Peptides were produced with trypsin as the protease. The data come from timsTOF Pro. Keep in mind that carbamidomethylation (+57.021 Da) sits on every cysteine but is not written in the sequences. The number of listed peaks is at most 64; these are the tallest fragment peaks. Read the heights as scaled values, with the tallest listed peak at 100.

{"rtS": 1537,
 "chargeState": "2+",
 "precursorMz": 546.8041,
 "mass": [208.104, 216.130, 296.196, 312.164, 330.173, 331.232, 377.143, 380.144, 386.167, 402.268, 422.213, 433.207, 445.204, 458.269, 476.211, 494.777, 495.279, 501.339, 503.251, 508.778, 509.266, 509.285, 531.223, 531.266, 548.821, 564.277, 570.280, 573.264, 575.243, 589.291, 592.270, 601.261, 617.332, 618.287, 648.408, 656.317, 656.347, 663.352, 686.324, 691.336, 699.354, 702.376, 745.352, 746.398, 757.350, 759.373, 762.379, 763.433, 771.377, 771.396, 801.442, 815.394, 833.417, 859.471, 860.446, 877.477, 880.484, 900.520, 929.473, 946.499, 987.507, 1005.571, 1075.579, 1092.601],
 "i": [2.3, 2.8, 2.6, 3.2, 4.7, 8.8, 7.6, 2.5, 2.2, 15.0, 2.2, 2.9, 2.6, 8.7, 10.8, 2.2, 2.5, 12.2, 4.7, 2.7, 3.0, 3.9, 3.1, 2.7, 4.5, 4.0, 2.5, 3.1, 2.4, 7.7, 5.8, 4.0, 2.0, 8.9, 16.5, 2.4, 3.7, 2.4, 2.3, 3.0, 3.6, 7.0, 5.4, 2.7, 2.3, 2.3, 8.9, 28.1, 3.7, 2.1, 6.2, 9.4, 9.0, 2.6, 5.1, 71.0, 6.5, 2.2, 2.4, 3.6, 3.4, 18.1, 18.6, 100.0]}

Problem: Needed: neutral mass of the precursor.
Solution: 1091.594 Da = 2 × (m/z − 1.00728).

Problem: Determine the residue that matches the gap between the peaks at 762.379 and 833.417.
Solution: The gap comes to 71.038. The residue that fits is alanine (A), residue mass 71.037.

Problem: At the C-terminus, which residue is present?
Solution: K, lysine.

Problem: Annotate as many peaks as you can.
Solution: precursor = 1092.601 | y8 = 877.477 | y7 = 763.433 | y9 = 1005.571 | y6 = 648.408 | y4 = 402.268 | y5 = 501.339 | int(NDFV) = 476.211 | b8-H2O = 815.394 | b8 = 833.417 | b7 = 762.379 | y3 = 331.232 | int(NDF) = 377.143 | b5 = 592.270 | b7-NH3 = 745.352 | y8-NH3 = 860.446 | b3 = 330.173 | a5 = 564.277 | b9 = 946.499 | b3-H2O = 312.164 | b6 = 691.336 | int(DFVA) = 433.207 | y7-NH3 = 746.398 | y8-H2O = 859.471 | b4 = 445.204 | y9-NH3^2 M+1 = 495.279 | b5-NH3 = 575.243 | b9-NH3 = 929.473 | y9-NH3^2 = 494.777

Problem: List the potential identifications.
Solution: SKNDFVAALK - near certain, 99%